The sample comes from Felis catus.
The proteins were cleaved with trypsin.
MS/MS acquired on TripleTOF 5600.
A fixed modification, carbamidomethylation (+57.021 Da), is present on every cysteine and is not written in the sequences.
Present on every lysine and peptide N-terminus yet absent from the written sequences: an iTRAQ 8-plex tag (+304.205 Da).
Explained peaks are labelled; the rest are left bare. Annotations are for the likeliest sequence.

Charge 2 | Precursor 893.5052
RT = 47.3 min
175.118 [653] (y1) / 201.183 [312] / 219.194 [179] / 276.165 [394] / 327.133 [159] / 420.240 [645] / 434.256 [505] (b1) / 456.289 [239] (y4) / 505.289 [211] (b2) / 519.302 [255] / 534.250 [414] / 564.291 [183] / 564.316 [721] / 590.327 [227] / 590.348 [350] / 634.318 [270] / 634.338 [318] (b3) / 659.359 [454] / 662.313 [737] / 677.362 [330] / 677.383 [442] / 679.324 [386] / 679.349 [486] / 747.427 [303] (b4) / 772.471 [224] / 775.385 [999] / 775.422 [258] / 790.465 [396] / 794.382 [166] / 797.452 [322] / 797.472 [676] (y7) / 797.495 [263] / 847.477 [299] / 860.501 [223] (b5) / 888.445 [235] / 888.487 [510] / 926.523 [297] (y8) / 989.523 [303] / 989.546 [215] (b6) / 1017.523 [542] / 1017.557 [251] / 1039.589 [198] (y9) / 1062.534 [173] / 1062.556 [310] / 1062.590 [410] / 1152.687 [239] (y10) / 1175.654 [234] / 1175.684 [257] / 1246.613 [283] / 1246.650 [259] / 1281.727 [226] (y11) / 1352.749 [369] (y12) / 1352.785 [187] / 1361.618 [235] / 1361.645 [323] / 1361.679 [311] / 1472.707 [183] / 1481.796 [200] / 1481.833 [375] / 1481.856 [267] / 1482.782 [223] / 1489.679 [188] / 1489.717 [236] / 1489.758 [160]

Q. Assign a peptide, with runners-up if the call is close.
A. EAELLEPLMPAIR
Assignment confidence: near certain

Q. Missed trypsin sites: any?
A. Zero missed sites.